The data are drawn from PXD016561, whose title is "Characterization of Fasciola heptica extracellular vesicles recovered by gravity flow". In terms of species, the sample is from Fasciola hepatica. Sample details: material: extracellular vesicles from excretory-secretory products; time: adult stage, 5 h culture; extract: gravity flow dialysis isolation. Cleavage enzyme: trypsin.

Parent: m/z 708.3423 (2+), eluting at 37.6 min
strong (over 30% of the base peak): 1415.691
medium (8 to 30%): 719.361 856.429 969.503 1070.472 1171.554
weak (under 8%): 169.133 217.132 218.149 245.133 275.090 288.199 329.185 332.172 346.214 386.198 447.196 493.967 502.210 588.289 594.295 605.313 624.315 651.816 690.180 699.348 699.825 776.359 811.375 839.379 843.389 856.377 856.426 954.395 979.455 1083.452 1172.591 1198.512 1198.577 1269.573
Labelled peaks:
- y2+, 218.149
- b2+, 245.133
- y3-NH3+, 329.185
- y3+, 346.214
- b4+, 447.196
- int(NC[Carbamidomethyl]VQ), 502.210
- y5-NH3+, 588.289
- y5+, 605.313
- prec-H2O++, 699.348
- prec-NH3++, 699.825
- y6+, 719.361
- b7+, 811.375
- y7-NH3+, 839.379
- y7+, 856.426
- b8-NH3+, 954.395
- y8+, 969.503
- b9+, 1070.472
- y10+, 1171.554
- b10+, 1198.512
- b11+, 1269.573
- prec+, 1415.691
Assignment: LMSDLHNC[Carbamidomethyl]VQAK (99%)
Modifications: carbamidomethylation on C8
Matched intensity: 73%
Bond coverage: 8 of 11
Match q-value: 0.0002
Protein: Sh3-containing grb2 protein 1 (Endophilin II) (D915_000876, A0A4E0RJ90)
Location: 233-244
Neutral mass: 1414.670 Da